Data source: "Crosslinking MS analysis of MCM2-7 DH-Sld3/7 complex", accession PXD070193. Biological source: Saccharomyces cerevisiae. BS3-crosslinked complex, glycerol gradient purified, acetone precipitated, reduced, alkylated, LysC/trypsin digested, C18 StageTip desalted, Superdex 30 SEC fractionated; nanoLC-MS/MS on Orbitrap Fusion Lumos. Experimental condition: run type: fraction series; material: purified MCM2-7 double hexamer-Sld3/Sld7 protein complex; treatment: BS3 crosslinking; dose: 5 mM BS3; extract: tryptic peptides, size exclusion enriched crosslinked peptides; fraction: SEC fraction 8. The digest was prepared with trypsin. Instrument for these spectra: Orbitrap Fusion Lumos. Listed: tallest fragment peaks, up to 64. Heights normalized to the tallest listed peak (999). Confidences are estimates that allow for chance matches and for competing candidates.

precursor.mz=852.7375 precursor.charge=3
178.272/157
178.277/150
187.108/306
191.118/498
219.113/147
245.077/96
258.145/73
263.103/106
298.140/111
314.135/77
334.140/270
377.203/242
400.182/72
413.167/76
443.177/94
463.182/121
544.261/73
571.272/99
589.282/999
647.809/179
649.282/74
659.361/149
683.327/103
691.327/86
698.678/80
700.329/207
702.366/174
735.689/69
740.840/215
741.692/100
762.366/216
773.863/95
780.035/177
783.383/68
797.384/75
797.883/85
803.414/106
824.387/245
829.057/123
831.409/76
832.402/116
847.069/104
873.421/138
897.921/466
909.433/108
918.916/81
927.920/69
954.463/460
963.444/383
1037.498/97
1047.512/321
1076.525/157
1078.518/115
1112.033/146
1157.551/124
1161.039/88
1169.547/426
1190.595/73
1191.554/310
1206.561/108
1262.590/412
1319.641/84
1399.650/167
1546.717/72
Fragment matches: 191.118 = a2, 219.113 = b2, 245.077 = internal DE, 258.145 = y2-H2O, 263.103 = internal FD, 314.135 = internal PDT, 334.140 = b3, 377.203 = y3, 443.177 = internal PDTE, 463.182 = b4, 544.261 = internal DEK[Carboxymethyl]L, 571.272 = y5-H2O, 589.282 = y5, 647.809 = b10^2, 649.282 = b5, 683.327 = b11^2, 691.327 = y12-H2O^2, 700.329 = y12^2, 702.366 = y6, 740.840 = b12^2, 741.692 = y18^3, 762.366 = b6, 773.863 = y13^2, 780.035 = y19^3, 797.384 = b13^2, 797.883 = b13^2 isotope, 803.414 = y7, 824.387 = y14^2, 829.057 = y20^3, 897.921 = y15^2, 909.433 = b7, 918.916 = b15-H2O^2, 927.920 = b15^2, 954.463 = y16^2, 963.444 = y8, 1047.512 = y17^2, 1076.525 = y9, 1112.033 = y18^2, 1157.551 = b9, 1161.039 = y19-NH3^2, 1169.547 = y19^2, 1191.554 = y10, 1262.590 = y11, 1399.650 = y12, 1546.717 = y13
Candidate peptides:
1. AFDEK[Carboxymethyl]LFTFHADIC[Carbamidomethyl]TLPDTEK (likely, 75%)
Precursor neutral mass: 2555.191 Da